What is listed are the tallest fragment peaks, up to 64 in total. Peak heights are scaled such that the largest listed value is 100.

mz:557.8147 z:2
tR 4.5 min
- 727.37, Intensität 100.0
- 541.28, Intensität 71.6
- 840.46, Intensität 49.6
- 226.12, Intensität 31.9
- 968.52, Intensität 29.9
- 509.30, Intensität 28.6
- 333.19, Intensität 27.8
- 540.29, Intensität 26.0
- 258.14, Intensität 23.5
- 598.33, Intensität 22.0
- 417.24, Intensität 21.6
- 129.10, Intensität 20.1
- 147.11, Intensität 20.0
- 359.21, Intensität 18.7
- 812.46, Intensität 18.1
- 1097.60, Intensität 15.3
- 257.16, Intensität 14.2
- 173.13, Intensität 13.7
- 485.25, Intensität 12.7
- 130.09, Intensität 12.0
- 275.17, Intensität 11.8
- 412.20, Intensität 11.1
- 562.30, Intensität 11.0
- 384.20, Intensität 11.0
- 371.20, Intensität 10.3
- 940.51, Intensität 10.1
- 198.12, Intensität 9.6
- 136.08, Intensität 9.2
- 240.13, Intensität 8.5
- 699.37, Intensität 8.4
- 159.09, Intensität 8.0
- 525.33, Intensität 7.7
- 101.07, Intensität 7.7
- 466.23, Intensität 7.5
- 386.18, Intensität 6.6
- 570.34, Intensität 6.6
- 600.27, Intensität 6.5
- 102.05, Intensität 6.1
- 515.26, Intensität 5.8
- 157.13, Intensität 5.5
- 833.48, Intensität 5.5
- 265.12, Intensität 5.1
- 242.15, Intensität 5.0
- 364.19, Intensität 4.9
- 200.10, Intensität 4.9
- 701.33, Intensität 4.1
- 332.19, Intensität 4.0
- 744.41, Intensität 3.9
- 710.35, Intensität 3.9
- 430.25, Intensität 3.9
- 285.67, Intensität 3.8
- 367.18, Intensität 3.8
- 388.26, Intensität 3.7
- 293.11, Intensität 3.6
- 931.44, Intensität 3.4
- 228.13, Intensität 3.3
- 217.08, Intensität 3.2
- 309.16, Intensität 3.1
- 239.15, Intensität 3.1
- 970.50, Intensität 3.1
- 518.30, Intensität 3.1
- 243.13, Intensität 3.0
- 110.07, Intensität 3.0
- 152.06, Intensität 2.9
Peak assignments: 147.11 is y1 +K | 275.17 is y2 +Q | 388.26 is y3 +I | 371.20 is b3 +RVD | 485.25 is b4 +N | 598.33 is b5 +I | 727.37 is b6 +E | 364.19 is b6++ | 840.46 is b7 +I | 968.52 is b8 +Q | 129.10 is y1-H2O | 130.09 is y1-NH3 | 257.16 is y2-H2O | 258.14 is y2-NH3 | 940.51 is y8-H2O | 239.15 is b2-NH3 | 710.35 is b6-NH3 | 570.34 is a5 | 699.37 is a6 | 812.46 is a7 | 101.07 is imm. Q | 102.05 is imm. E
ID: RVDNIEIQK
Assignment confidence: 99%
Mods: none
Intensity explained: 48%
Bonds covered: 6 of 8
Residues the ladder does not order: R1-D3

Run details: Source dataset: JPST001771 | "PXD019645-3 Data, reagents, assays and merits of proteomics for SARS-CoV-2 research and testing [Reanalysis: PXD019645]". Experimental condition: material: cells. Digestion enzyme: trypsin. Spectra from Orbitrap Fusion Lumos.